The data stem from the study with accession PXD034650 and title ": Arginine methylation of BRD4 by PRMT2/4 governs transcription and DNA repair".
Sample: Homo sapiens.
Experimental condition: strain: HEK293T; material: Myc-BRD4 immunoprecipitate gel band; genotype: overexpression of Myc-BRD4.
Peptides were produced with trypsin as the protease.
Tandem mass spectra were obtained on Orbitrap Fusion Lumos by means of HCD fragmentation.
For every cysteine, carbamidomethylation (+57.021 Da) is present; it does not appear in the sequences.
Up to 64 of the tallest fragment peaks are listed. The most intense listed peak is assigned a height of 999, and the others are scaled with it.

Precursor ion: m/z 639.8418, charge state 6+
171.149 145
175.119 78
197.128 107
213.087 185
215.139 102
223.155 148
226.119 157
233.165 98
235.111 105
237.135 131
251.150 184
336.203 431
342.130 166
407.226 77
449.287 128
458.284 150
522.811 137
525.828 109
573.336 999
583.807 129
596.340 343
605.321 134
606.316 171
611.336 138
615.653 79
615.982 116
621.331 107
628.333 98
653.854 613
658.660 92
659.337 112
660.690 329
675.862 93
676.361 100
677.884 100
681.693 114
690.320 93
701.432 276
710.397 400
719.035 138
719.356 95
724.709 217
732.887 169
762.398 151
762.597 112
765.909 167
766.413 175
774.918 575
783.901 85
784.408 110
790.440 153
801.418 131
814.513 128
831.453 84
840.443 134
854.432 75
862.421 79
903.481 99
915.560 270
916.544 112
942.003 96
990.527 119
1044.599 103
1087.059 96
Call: VVHIIQAREPSLRDSN(+0.98)PEEIEIDFETLKPSTLR with an M+1 precursor
Estimated confidence: 70%
Other possibilities: VVHIIQ(+0.98)AREPSLRDSNPEEIEIDFETLKPSTLR with an M+1 precursor (prob. 20%)
From protein: Bromodomain-containing protein 2 (BRD2, P25440)
Organism: Homo sapiens
Observed mass: 3833.007 Da (M+1 peak)
Annotated peaks, assuming the first:
171.149	a2
175.119	y1
197.128	internal TL-H2O
213.087	internal N(+0.98)P
215.139	internal TL
223.155	internal HI-CO
237.135	internal VH
251.150	internal HI
336.203	b3
342.130	internal N(+0.98)PE
449.287	b4
458.284	y8++
522.811	y9++
573.336	y5
583.807	y30^6
596.340	y10++
653.854	y11++
681.693	b18+++
701.432	y6
710.397	y12++
724.709	b19+++
762.398	b20+++
765.909	y13-H2O++
766.413	y13-H2O++ isotope
774.918	y13++
814.513	y7
831.453	y14++
915.560	y8
1044.599	y9